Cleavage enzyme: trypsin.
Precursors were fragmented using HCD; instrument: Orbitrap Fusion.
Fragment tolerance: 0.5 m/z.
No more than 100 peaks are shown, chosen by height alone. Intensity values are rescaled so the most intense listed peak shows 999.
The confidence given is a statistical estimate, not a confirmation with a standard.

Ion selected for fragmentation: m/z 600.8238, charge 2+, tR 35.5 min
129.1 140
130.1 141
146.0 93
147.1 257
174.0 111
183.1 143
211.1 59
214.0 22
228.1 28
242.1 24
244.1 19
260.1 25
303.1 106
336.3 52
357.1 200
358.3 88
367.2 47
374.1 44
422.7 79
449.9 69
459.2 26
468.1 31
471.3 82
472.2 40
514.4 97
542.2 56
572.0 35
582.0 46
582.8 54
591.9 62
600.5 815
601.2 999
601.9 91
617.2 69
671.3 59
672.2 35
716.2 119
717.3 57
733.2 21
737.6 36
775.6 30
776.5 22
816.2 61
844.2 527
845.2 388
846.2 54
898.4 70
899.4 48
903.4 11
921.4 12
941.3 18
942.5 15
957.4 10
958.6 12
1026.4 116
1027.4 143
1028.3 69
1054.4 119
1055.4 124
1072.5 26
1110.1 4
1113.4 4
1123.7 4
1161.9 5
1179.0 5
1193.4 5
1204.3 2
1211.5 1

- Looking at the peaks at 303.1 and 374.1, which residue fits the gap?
  They sit 71.0 apart, and that matches alanine (A) (residue mass 71.0).

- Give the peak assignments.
  147.1 = y_1 +K, 260.1 = y_2 +I, 357.1 = y_3 +P, 898.4 = y_8, 449.9 = y_8^2+, 1027.4 = y_9 +E, 514.4 = y_9^2+, 174.0 = b_1 +(+42.01)-M, 303.1 = b_2 +E, 374.1 = b_3 +A, 617.2 = b_5 +SR, 716.2 = b_6 +V, 844.2 = b_7 +Q, 422.7 = b_7^2+, 941.3 = b_8 +P, 471.3 = b_8^2+, 1054.4 = b_9 +I, 129.1 = y_1-H2O, 242.1 = y_2-H2O, 468.1 = y_4-NH3, 146.0 = a_1, 1026.4 = a_9, 591.9 = precursor-H2O^2+, 717.3 = b_6 M+1, 899.4 = y_8 M+1, 1028.3 = y_9 M+1

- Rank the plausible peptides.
  1. (+42.01)-MEASRVQPIK | 0.99

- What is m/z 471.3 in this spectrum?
  Peak m/z 471.3 -> b_8^2+: the first 8 residues (MEASRVQP), charge 2+.

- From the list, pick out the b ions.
  b1, b2, b3, b5, b6, b7, b8 and b9.

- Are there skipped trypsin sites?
  1 (after R5).

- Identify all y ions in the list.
  y1, y2, y3, y8 and y9.